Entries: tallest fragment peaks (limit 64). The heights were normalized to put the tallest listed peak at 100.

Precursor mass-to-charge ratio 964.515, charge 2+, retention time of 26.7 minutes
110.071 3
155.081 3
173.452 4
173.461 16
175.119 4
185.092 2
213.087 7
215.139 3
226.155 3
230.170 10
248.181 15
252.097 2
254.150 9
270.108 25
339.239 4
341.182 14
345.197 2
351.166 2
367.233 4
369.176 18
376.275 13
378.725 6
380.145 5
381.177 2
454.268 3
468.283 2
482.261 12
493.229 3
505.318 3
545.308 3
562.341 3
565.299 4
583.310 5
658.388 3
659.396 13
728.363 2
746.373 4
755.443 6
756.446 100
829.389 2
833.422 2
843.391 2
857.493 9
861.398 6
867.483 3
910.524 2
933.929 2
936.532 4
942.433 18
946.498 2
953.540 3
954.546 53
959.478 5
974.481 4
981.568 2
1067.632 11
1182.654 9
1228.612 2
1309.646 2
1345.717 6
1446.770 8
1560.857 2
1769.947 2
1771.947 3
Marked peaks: y1 +K[+229.1629] 376.275; y2 +E 505.318; y3 +G 562.341; y4 +P 659.396; y5 +P 756.446; y6 +T 857.493; y7 +P 954.546; y8 +L 1067.632; y9 +D 1182.654; y10 +Y 1345.717; y11 +T 1446.770; b2 +DP 213.087; b3 +G 270.108; b4 +V 369.176; b5 +I 482.261; b6 +T 583.310; b7 +Y 746.373; b8 +D 861.398; b9 +L 974.481; y3-NH3 545.308; y7-H2O 936.532; b3-H2O 252.097; b4-H2O 351.166; b6-H2O 565.299; b7-H2O 728.363; b8-H2O 843.391; a2 185.092; a4 341.182; a5 454.268; int. PG 155.081; int. IT 215.139; int. PGV 254.150; int. PGVI 367.233; int. TYD 380.145; int. PPGE 381.177; int. PGVIT 468.283; int. ITYD 493.229; tag ion 230.170
Candidate: DPGVITYDLPTPPGEK[+229.1629]
Certainty: 99%
Modified residues: a TMT 6/10/11-plex tag on K16 | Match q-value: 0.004 | Order not shown by the fragments: D1-P2

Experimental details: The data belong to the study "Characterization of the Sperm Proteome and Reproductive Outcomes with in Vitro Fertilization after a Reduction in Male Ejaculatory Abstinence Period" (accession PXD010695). Sampled organism(s): Homo sapiens. The sample: material: sperm from semen; clinical group: normal. The proteins had been digested by trypsin. Run on Orbitrap Fusion, fragmented with HCD.